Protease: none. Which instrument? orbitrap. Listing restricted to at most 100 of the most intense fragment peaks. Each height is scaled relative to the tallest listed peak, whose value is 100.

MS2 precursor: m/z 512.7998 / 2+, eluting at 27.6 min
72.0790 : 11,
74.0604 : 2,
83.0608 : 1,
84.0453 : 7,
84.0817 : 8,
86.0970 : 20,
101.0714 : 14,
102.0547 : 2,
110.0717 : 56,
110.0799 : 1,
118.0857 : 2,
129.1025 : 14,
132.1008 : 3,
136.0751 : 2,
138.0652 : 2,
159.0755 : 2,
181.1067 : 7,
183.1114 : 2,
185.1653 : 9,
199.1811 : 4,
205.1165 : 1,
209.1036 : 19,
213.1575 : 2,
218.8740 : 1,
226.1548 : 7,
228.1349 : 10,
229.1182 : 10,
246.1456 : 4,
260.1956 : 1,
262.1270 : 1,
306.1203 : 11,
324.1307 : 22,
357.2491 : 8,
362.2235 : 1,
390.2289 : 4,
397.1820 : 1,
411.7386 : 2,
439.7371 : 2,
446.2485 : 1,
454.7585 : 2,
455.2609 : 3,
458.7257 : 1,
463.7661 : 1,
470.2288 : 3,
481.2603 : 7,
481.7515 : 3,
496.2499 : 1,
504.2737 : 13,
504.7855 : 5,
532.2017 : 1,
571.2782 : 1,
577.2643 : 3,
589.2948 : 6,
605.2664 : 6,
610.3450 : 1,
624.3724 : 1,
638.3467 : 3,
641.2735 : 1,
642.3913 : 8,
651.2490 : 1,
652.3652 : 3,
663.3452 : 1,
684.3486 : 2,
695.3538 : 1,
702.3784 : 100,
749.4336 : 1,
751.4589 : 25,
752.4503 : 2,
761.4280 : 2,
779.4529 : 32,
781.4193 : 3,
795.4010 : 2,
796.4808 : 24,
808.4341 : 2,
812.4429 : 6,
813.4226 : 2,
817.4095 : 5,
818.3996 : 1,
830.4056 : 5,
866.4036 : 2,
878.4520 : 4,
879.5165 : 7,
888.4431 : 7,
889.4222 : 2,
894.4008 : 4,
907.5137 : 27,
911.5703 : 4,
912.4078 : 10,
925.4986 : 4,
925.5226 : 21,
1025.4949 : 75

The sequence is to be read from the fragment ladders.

The uncharged mass of the precursor at m/z 512.7998 (2+) is 1023.585 Da.

In the y series, reading runs from the C-terminus and begins at water plus a proton (19.018):
y1 118.0857: +99.0679 = V
y2 246.1456: +128.0599 = Q
y4 470.2288: +224.0832 = tentatively H + S, order unknown
y(n) 812.4429: +342.2141 = a gap, left open
y(n) 925.5226: +113.0797 = L/I
Last y ion to whole peptide (MH+): 99.07 = V

b fragments, read from the N-terminus, starting with one proton (1.007):
b2 213.1575: +212.1502 = tentatively L/I + V, order unknown
b(n) 642.3913: +429.2338 = a gap, left open
b(n) 779.4529: +137.0616 = H
b(n) 907.5137: +128.0608 = Q
(MH+ - H2O) less the final b ion: 99.07 = V

Given the precursor mass, the b ion at 642.3913 and the y ion at 470.2288 break bonds that are 87.02 apart: S

That gives VL{342.2141}SHQV; these steps do not settle the rest. Read L as L or I.

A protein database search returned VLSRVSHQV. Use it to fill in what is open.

342.2141: SRV, 342.202 by calculation
Calculated mass 1023.583 Da; observed 1023.585 Da.

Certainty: confident, 99%
Peak annotations: Imm-H = 110.0717 | b7 = 779.4529 | b8 = 907.5137 | a7 = 751.4589 | y8 = 925.5226 | Imm-L/I = 86.0970 | Imm-Q = 101.0714 | Imm-V = 72.0790 | y2-H2O = 228.1349 | y2-NH3 = 229.1182 | a2 = 185.1653 | b6 = 642.3913 | a8 = 879.5165 | Imm-Q-NH3 = 84.0453 | y7 = 812.4429 | b7++ = 390.2289 | y2 = 246.1456 | y4 = 470.2288 | b2 = 213.1575 | y1 = 118.0857 | y7-NH3 = 795.4010 | y8-NH3++ = 454.7585 | b7-H2O = 761.4280 | b6-H2O = 624.3724